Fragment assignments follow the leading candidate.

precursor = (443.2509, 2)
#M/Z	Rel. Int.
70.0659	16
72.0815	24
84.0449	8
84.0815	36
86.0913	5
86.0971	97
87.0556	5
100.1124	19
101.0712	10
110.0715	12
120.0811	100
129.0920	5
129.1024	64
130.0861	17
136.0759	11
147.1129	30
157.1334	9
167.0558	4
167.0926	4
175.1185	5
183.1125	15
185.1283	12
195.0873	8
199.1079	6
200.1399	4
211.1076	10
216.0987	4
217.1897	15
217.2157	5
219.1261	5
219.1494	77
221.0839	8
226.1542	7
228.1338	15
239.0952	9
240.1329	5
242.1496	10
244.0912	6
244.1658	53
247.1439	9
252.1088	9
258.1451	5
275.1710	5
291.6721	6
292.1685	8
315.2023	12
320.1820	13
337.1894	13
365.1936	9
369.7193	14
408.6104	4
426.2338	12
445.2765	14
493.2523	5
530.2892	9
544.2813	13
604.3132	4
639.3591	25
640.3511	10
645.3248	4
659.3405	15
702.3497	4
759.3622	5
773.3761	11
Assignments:
147.11,y1 +K
275.17,y2 +Q
445.28,y4 +GL
291.67,y5^2 +H
639.36,y6 +G
320.18,y6^2
369.72,y7^2 +V
247.14,b2 +FV
129.10,y1-H2O
130.09,y1-NH3
258.15,y2-NH3
219.15,a2
167.09,int(GH-CO)
195.09,int(GH)
242.15,int(LQ)
252.11,int(GHG)
365.19,int(GHGL)
72.08,Imm-V
84.04,Imm-Q-NH3
84.08,Imm-K-NH3
86.10,Imm-L/I
101.07,Imm-Q
110.07,Imm-H
120.08,Imm-F
Leading candidate: FVGHGLQK
Assignment confidence: almost certain
PTMs: none | Theoretical neutral mass: 884.4868 Da | Mass error: +0.5 ppm | Bond coverage: 6 of 7 | Taxon: Mus musculus | Neutral mass: 884.487 Da | Residues the ladder does not order: G5-L6

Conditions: The specimen is from Mus musculus. Experimental condition: strain: NRAS-mutated mouse melanoma cells; material: cultured melanoma cells; medium: HAM F-12 with 10% fetal bovine serum; extract: anti-ARAF immunoprecipitation, on-bead tryptic digest. Protein digestion was performed with trypsin. Instrument: Q Exactive HF-X, HCD.